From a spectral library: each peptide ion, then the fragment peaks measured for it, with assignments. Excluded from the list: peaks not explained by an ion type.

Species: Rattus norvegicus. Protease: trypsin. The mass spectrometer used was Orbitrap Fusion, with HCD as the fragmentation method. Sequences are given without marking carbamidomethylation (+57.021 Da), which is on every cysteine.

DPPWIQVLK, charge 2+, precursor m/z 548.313
129.102	5	y1-H2O+
130.086	4	y1-NH3+
147.113	13	y1+
159.092	1	imm. W
185.092	97	a2+
185.164	8	internal VL-CO
213.087	31	b2+
213.159	2	internal VL
242.150	3	internal IQ
242.185	2	y2-H2O+
256.143	5	internal PW-CO
260.197	6	y2+
284.138	11	internal PW
292.129	4	b3-H2O+
310.140	6	b3+
341.217	5	internal IQV
359.265	4	y3+
397.222	7	internal PWI
428.228	3	internal WIQ
442.273	27	y7++
468.227	2	a4+
469.314	2	y4-H2O+
470.299	3	y4-NH3+
487.323	11	y4+
490.800	24	y8++
496.217	2	b4+
525.281	15	internal PWIQ
527.296	2	internal WIQV
600.407	19	y5+
622.332	2	internal PPWIQ
624.350	21	internal PWIQV
721.403	3	internal PPWIQV
786.487	23	y6+
836.425	2	b7+
883.538	100	y7+
Probability: 99%

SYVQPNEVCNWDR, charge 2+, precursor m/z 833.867
136.076	2	imm. Y
175.119	5	y1+
212.103	2	internal PN
223.107	27	a2+
228.134	13	internal VQ
244.092	2	internal NE
251.102	39	b2+
290.146	2	y2+
323.135	1	internal PNE-H2O
332.159	1	b3-H2O+
341.144	2	internal PNE
350.171	15	b3+
391.197	1	internal YVQ
440.215	1	internal PNEV
476.225	2	y3+
478.229	3	b4+
586.746	1	y9-NH3++
590.267	3	y4+
595.256	14	y9++
650.279	13	y10-H2O++
659.285	1	y10++
750.298	11	y5+
849.366	7	y6+
978.408	4	y7+
1092.451	5	y8+
1171.502	1	y9-H2O+
1172.480	4	y9-NH3+
1189.504	100	y9+
1299.552	1	y10-H2O+
1300.538	7	y10-NH3+
1317.563	11	y10+
1416.630	3	y11+
Probability: 99%

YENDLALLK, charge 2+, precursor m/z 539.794
129.103	4	y1-H2O+
130.086	4	y1-NH3+
136.076	100	imm. Y
147.113	10	y1+
260.197	7	y2+
265.118	46	a2+
293.113	16	b2+
373.283	8	y3+
414.199	10	internal NDLA
444.319	9	y4+
522.185	3	b4+
557.403	6	y5+
672.429	6	y6+
786.472	49	y7+
897.499	4	y8-H2O+
898.487	5	y8-NH3+
915.516	20	y8+
Probability: 99%